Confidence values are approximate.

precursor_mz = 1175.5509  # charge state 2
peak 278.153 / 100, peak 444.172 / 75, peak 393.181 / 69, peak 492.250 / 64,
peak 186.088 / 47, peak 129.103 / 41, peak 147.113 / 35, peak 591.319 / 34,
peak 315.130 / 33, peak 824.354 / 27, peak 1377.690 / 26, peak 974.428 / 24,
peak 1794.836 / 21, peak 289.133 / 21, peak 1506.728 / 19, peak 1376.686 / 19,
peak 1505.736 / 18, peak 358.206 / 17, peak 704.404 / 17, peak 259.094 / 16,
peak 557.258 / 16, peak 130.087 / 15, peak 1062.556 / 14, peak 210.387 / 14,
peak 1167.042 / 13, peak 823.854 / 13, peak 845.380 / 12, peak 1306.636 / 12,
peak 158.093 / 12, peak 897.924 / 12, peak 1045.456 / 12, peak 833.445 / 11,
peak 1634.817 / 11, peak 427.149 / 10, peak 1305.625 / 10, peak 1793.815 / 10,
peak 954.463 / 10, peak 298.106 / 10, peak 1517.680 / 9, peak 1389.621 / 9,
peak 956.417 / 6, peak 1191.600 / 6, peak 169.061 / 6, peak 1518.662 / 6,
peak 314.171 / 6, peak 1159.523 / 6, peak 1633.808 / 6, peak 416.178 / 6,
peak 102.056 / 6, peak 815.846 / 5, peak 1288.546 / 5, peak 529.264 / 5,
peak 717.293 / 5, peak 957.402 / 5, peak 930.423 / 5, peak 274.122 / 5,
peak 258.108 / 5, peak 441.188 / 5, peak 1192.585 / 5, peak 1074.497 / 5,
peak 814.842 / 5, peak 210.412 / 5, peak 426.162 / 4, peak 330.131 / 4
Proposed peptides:
1) NAEEIC(cam)KEANETQELVVDMK [99%]
Modifications: carbamidomethylation on C6 | Explained intensity: 88% | Backbone bonds with an ion: 18 of 19 | Protein: D-proline reductase proprotein prdA (prdA, Q17ZY9) | Precursor neutral mass: 2349.087 Da | Residues whose order the peaks leave open: N1-A2
Interpreted peaks:
E immonium: 102.056
y1-H2O: 129.103
y1-NH3: 130.087
y1: 147.113
a2: 158.093
b2-NH3: 169.061
b2: 186.088
internal-QE: 258.108
internal-EE: 259.094
internal-IC(cam): 274.122
y2: 278.153
internal-C(cam)K: 289.133
b3-NH3: 298.106
internal-VVD: 314.171
b3: 315.130
internal-AEE: 330.131
y3: 393.181
a4: 416.178
b4-H2O: 426.162
b4-NH3: 427.149
b4: 444.172
y4: 492.250
a5: 529.264
b5: 557.258
y5: 591.319
y6: 704.404
b6: 717.293
b14-H2O 2+: 814.842
b14 2+: 823.854
y7: 833.445
b7: 845.380
b8-H2O: 956.417
b8-NH3: 957.402
b8: 974.428
b9: 1045.456
y9: 1062.556
y18-NH3 2+: 1074.497
b10: 1159.523
parent-NH3 2+: 1167.042
y10: 1191.600
b11: 1288.546
y11: 1305.625
y11 isotope: 1306.636
y12: 1376.686
y12 isotope: 1377.690
b12: 1389.621
y13: 1505.736
y13 isotope: 1506.728
b13: 1517.680
y14: 1633.808
y14 isotope: 1634.817
y15: 1793.815

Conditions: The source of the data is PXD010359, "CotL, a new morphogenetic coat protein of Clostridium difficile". In terms of species, the sample is from Clostridioides difficile 630. Recorded for this sample: strain: 630; material: spores; extract: total spore proteins, urea 8 M. The proteins had been digested by trypsin. MS/MS on Q Exactive HF, fragmentation by HCD.